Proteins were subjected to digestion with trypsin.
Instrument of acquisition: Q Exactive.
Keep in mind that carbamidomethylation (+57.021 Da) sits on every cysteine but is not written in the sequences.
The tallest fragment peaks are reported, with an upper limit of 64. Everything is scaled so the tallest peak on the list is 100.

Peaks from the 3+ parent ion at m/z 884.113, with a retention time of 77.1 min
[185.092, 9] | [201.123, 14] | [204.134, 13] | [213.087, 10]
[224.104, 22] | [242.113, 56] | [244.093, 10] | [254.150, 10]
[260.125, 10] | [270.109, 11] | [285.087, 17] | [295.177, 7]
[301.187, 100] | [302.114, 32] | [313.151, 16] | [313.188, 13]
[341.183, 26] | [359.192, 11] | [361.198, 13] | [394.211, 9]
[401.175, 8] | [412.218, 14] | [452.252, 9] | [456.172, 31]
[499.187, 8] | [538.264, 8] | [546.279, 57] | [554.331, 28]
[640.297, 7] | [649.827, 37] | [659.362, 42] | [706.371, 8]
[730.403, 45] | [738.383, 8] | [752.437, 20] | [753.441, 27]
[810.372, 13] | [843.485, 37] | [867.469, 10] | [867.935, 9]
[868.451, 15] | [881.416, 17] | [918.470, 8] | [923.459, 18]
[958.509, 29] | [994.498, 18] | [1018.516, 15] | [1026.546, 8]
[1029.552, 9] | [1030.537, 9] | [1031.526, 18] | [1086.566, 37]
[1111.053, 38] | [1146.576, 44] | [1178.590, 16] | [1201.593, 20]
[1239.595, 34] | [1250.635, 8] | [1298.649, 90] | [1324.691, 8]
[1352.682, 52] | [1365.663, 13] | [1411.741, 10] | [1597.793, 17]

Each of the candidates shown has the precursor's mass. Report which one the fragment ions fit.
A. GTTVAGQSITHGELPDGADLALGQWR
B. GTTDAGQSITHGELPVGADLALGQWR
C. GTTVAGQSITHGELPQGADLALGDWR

Choose A, GTTVAGQSITHGELPDGADLALGQWR. Matched b and y ion counts: 22 for A, 9 for B and 16 for C.

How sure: 99%
Peak annotations: 185.092 -> internal-PD-CO, 201.123 -> internal-TV, 213.087 -> internal-PD, 242.113 -> b3-H2O, 244.093 -> internal-DGA, 260.125 -> b3, 270.109 -> internal-PDG, 341.183 -> b4-H2O, 359.192 -> b4, 361.198 -> y2, 412.218 -> b5-H2O, 456.172 -> internal-PDGAD, 546.279 -> y4, 649.827 -> y12 2+, 659.362 -> y5, 706.371 -> y13 2+, 730.403 -> y6, 843.485 -> y7, 867.935 -> y16 2+, 958.509 -> y8, 1018.516 -> y19 2+, 1029.552 -> y9, 1086.566 -> y10, 1111.053 -> y21 2+, 1146.576 -> y22 2+, 1201.593 -> y11, 1239.595 -> b13, 1298.649 -> y12, 1324.691 -> a14, 1352.682 -> b14, 1411.741 -> y13, 1597.793 -> y15